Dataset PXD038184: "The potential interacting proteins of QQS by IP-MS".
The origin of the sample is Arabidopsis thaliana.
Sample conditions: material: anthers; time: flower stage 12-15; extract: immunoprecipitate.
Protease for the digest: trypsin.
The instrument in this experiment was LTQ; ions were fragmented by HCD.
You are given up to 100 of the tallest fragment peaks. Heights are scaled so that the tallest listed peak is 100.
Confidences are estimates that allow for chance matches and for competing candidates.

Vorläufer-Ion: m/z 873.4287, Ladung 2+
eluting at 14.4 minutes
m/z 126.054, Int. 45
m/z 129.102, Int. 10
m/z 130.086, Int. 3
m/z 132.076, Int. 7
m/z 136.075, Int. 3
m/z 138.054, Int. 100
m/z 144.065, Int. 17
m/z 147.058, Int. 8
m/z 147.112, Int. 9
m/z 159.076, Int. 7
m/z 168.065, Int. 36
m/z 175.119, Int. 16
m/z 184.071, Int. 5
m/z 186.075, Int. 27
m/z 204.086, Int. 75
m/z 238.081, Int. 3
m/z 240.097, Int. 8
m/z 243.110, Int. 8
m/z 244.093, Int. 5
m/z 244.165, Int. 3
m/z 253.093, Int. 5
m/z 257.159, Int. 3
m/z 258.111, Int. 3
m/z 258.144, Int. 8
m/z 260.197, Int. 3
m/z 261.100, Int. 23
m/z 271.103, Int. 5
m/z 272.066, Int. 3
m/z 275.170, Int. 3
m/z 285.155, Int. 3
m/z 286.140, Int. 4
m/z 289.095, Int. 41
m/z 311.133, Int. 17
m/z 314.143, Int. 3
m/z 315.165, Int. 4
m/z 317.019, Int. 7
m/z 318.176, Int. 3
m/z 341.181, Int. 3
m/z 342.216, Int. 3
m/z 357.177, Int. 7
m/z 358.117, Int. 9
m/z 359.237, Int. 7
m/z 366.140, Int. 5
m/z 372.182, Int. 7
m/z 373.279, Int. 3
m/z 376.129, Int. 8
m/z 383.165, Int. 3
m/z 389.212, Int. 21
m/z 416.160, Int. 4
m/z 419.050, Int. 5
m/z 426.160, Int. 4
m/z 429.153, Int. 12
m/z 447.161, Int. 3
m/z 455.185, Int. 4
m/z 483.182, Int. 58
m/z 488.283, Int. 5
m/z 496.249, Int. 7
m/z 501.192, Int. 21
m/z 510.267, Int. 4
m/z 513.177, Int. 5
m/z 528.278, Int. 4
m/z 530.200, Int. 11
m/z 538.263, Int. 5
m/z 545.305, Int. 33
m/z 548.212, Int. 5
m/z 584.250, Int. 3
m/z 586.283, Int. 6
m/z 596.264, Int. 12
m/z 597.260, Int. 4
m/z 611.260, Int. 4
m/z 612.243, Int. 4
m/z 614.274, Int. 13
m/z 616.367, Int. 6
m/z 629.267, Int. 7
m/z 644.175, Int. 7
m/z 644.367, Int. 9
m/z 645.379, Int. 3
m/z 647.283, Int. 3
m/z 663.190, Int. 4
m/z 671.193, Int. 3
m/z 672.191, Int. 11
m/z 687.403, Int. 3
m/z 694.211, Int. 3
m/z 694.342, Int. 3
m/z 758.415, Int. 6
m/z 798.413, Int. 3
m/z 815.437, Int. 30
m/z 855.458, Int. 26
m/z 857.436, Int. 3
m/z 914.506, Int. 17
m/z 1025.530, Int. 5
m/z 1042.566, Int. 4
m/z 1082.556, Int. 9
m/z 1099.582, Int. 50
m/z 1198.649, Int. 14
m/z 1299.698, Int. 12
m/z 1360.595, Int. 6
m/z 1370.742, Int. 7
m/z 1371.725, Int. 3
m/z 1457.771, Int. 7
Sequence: NC[+71.0371]SATVGQVGNVGVNQK [0.75]
Measured neutral mass: 1744.843 Da
Assigned peaks: 1099.582 y11, 289.095 b2, 545.305 y5, 815.437 y8, 261.100 a2, 389.212 y3, 914.506 y9, 1198.649 y12, 429.153 b4-18, 1299.698 y13, 530.200 b5-18, 129.102 y1-18, 147.112 y1, 644.367 y6, 1082.556 y11-17, 358.117 b3-18, 258.144 y2-17, 376.129 b3, 372.182 y3-17, 1370.742 y14, 629.267 b6-18, 1457.771 y15, 758.415 y7, 548.212 b5, 488.283 y4, 1025.530 y10-17, 528.278 y5-17, 1042.566 y10, 285.155 internal VGQ, 130.086 y1-17, 647.283 b6, 272.066 b2-17, 447.161 b4, 257.159 y2-18, 275.170 y2, 798.413 y8-17